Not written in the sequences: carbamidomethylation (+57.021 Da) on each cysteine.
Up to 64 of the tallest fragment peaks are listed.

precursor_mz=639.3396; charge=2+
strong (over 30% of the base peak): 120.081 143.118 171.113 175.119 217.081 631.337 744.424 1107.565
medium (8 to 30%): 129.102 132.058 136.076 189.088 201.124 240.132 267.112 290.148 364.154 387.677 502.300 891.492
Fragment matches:
175.119	y1 +R
290.148	y2 +D
502.300	y4 +VL
631.337	y5 +E
744.424	y6 +I
891.492	y7 +F
1107.565	y9 +SE
171.113	b2 +AV
240.132	b3-H2O
143.118	a2
189.088	SE-CO internal
217.081	SE internal
120.081	F immonium
Candidate sequences:
#1 AVSEFIEVLDR (confidence 99%)
Mods: none | Calculated monoisotopic mass: 1276.6663 Da | Explained intensity: 82% | Bonds covered: 7 of 10 | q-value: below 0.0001 | Protein: Cell division protein ZapD (zapD, B4F0Z5) | Protein positions: 49-59 | Taxon: Proteus mirabilis | Measured neutral mass: 1276.665 Da | Stretches of unproven order: A1-V2, S3-E4, V8-L9

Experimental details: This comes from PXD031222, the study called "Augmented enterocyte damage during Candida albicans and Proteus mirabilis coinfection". The study's record names Candida albicans and Proteus mirabilis HI4320. Sample conditions: strain: HI4320; medium: KBM cell culture medium; treatment: none (unconditioned medium); time: 5 h. Peptides were produced with trypsin as the protease. The measurements were made on Q Exactive HF.